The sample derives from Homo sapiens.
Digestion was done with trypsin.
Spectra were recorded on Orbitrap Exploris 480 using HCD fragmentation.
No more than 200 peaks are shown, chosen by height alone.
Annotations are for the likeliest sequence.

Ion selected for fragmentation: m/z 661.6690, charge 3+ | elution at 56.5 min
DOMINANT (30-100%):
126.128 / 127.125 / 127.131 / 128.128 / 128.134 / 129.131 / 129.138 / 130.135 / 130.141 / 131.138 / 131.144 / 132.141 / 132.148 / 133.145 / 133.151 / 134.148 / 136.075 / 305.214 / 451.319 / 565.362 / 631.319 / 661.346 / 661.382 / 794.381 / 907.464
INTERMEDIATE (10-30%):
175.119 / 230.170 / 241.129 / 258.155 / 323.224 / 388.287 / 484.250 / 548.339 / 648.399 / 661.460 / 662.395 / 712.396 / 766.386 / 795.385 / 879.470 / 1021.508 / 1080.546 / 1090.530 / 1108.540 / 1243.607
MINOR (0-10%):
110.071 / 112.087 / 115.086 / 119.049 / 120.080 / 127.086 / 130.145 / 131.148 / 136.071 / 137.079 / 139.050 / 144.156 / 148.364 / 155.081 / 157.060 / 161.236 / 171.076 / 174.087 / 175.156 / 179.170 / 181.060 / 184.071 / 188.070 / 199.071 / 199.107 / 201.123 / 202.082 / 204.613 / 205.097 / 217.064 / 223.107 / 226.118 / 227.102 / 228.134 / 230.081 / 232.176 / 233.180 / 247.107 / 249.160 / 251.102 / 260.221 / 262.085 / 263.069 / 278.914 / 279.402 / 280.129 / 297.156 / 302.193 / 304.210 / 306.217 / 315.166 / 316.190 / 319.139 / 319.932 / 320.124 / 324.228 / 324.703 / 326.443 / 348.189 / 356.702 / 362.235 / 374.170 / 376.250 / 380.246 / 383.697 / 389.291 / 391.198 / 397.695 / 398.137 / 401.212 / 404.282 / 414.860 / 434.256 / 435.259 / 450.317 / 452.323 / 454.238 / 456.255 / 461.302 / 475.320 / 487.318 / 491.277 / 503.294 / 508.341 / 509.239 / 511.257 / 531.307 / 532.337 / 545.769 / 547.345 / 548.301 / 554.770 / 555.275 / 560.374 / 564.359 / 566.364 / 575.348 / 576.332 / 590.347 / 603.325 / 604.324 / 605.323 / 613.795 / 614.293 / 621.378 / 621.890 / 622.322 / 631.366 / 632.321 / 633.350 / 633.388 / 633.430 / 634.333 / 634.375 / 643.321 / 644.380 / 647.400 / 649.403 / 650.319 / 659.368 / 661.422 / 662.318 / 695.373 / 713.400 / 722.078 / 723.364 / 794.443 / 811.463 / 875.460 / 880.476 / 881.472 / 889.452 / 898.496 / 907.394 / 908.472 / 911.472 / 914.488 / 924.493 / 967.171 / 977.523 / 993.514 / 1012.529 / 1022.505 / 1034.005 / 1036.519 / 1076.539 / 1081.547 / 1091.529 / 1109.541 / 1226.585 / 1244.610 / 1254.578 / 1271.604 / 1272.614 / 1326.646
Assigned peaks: 451.319 -> y1 +K(+304.21), 565.362 -> y2 +N, 712.396 -> y3 +M(+15.99), 356.702 -> y3(2+), 875.460 -> y4 +Y, 1076.539 -> y6 +NS, 258.155 -> b2 +TR, 484.250 -> b4 +PE, 631.319 -> b5 +F, 794.381 -> b6 +Y, 397.695 -> b6(2+), 907.464 -> b7 +L, 454.238 -> b7(2+), 1021.508 -> b8 +N, 511.257 -> b8(2+), 1108.540 -> b9 +S, 554.770 -> b9(2+), 1271.604 -> b10 +Y, 548.339 -> y2-NH3, 648.399 -> y3-CH4SO, 695.373 -> y3-NH3, 324.703 -> y3-CH4SO(2+), 348.189 -> y3-NH3(2+), 811.463 -> y4-CH4SO, 898.496 -> y5-CH4SO, 241.129 -> b2-NH3, 889.452 -> b7-H2O, 1090.530 -> b9-H2O, 545.769 -> b9-H2O(2+), 1254.578 -> b10-NH3, 456.255 -> a4, 603.325 -> a5, 766.386 -> a6, 879.470 -> a7, 993.514 -> a8, 1080.546 -> a9, 1243.607 -> a10, 174.087 -> int. NS-CO, 184.071 -> int. NS-H2O, 199.107 -> int. PE-CO, 202.082 -> int. NS, 223.107 -> int. SY-CO, 227.102 -> int. PE, 228.134 -> int. LN, 251.102 -> int. SY, 262.085 -> int. M(+15.99)N, 297.156 -> int. LNS-H2O, 315.166 -> int. LNS, 374.170 -> int. PEF, 391.198 -> int. YLN, 398.137 -> int. SYM(+15.99), 650.319 -> int. PEFYL, 112.087 -> imm. R-NH3, 120.080 -> imm. F, 136.075 -> imm. Y, 305.214 -> cleaved tag, 126.128 -> reporter, 127.125 -> reporter, 127.131 -> reporter, 128.128 -> reporter, 128.134 -> reporter, 129.131 -> reporter, 129.138 -> reporter, 130.135 -> reporter, 130.141 -> reporter, 130.145 -> reporter, 131.138 -> reporter, 131.144 -> reporter, 131.148 -> reporter, 132.141 -> reporter, 132.148 -> reporter, 133.145 -> reporter, 133.151 -> reporter, 134.148 -> reporter, 137.079 -> imm. Y+i, 306.217 -> cleaved tag+i, 452.323 -> y1+i, 555.275 -> b9(2+)+i, 566.364 -> y2+i, 632.321 -> b5+i, 649.403 -> y3-CH4SO+i, 713.400 -> y3+i, 795.385 -> b6+i, 880.476 -> a7+i, 881.472 -> a7+2i, 908.472 -> b7+i, 1022.505 -> b8+i, 1081.547 -> a9+i, 1091.529 -> b9-H2O+i, 1109.541 -> b9+i, 1244.610 -> a10+i, 1272.614 -> b10+i
Proposed sequence: TRPEFYLNSYM(+15.99)NK(+304.21)
Assignment confidence: 99%
Mods: oxidation on M11 and a TMTpro tag on K13
Chemical formula: C83[13C]7H136N20[15N]2O26S
Calculated monoisotopic mass: 1981.9892 Da
Bonds covered: 10 of 12
Species: Homo sapiens
Precursor neutral mass: 1981.985 Da
Order taken from the database: T1-R2, P3-E4